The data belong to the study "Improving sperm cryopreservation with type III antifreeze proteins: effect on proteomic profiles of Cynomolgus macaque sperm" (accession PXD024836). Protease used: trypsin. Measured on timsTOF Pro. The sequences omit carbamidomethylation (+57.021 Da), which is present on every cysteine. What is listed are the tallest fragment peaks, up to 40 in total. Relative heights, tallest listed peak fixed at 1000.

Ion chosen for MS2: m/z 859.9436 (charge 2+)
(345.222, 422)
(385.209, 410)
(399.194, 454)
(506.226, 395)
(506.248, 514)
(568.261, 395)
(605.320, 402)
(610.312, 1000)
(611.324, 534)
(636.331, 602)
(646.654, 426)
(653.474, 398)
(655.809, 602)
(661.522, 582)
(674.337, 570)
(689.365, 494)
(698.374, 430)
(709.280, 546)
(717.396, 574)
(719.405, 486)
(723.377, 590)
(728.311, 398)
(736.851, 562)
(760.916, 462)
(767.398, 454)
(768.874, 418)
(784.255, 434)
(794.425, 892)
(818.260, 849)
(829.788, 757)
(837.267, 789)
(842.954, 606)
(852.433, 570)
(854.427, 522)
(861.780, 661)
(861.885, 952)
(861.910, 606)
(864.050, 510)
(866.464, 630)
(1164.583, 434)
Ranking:
#1 GPAAAELLAATVSTGFSR (0.30)
#2 DVIPSERWIVNFDK as its M+1 isotope (0.15)
The evidence is split between these peptides.
Neutral mass: 1717.873 Da
Fragment annotation for the leading candidate: b7 (610.312), b9 (794.425), y8 (854.427)